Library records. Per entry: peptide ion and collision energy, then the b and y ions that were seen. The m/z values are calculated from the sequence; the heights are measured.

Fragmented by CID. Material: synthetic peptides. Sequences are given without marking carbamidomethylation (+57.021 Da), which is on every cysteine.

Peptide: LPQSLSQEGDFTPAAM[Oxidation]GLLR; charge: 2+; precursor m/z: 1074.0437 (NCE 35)
339.2027/0.01 [b3] 426.2347/0.05 [b4] 458.3085/0.07 [y4] 539.3188/0.07 [b5] 605.3439/0.07 [y5] 626.3508/0.13 [b6] 676.3810/0.08 [y6] 747.4182/0.04 [y7] 754.4094/0.07 [b7] 844.4709/1.00 [y8]
861.4300/0.03 [y16 2+] 883.4520/0.15 [b8] 904.9460/0.02 [y17 2+] 940.4734/0.05 [b9] 945.5186/0.38 [y9] 968.9753/0.07 [y18 2+] 1017.5016/0.27 [y19 2+] 1055.5004/0.23 [b10] 1092.5870/0.28 [y10] 1202.5688/0.12 [b11]
1207.6140/0.09 [y11] 1264.6354/0.43 [y12] 1303.6165/0.24 [b12] 1393.6780/0.23 [y13] 1471.7063/0.04 [b14] 1521.7366/0.10 [y14] 1542.7434/0.04 [b15] 1608.7687/0.30 [y15] 1689.7788/0.02 [b16] 1721.8527/0.04 [y16]
1808.8848/0.07 [y17] 1859.8844/0.02 [b18] 1936.9434/0.02 [y18] 1972.9685/0.04 [b19]

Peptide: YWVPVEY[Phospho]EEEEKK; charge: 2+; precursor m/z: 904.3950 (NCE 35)
275.2078/0.01 [y2] 350.1499/0.33 [b2] 404.2504/0.02 [y3] 449.2183/0.11 [b3] 533.2930/0.02 [y4] 546.2711/0.02 [b4] 631.7631/0.05 [y9 2+] 645.3395/0.02 [b5] 662.3356/0.03 [y5] 680.2894/0.65 [y10 2+]
729.8236/0.43 [y11 2+] 774.3821/0.03 [b6] 791.3781/0.03 [y6] 822.8633/0.03 [y12 2+] 831.3422/0.03 [b12 2+] 1034.4078/0.06 [y7] 1146.4543/0.02 [b8] 1163.4504/0.05 [y8] 1262.5188/0.08 [y9] 1275.4969/0.01 [b9]
1359.5715/1.00 [y10] 1458.6400/0.03 [y11] 1533.5822/0.03 [b11]

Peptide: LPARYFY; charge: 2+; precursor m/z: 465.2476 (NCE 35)
182.0812/0.09 [y1] 211.1441/0.03 [b2] 219.6448/0.03 [b4 2+] 329.1496/0.03 [y2] 374.7107/0.10 [b6 2+] 408.7056/1.00 [y6 2+] 438.2823/0.02 [b4] 601.3456/0.03 [b5] 648.3140/0.02 [y4] 719.3511/0.16 [y5]
748.4141/0.18 [b6] 816.4039/0.15 [y6]